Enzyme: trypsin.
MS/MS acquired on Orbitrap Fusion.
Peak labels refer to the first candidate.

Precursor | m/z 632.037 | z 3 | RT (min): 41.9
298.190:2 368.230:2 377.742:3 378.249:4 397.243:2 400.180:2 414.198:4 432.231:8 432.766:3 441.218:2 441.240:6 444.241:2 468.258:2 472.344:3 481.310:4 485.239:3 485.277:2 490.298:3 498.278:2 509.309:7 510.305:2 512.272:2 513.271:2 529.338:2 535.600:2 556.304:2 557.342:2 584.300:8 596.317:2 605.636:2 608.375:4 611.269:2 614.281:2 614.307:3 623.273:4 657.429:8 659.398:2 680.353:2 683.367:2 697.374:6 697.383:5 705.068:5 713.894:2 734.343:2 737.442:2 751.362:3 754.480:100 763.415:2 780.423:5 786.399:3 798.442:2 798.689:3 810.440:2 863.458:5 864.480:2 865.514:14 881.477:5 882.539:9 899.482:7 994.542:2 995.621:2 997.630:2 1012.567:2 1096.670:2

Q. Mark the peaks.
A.
ion	m/z
y4	472.344
y6 +GQ	657.429
y7 +P	754.480
y7^2+	377.742
y8 +Q	882.539
y9 +L	995.621
y10 +T	1096.670
b5	485.239
b6 +V	584.300
b7 +L	697.383
b8 +T	798.442
b9 +T	899.482
b10 +L	1012.567
y8-17	865.514
b7-17	680.353
b8-18	780.423
b9-18	881.477
b10-18	994.542
a6	556.304
int GQDV	400.180
int IGQD	414.198
int TTLQ	444.241
int PGQLL	509.309
int PGQLLV	608.375

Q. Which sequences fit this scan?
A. AIGQDVLTTLQPGQLLVK [0.85]; ALGQDVLTTLQPGQLLVK [0.15]

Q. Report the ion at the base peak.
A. The peak at m/z 754.480 is y7: the last 7 residues (PGQLLVK), charge 1+.

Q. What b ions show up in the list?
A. b5, b6, b7, b8, b9 and b10.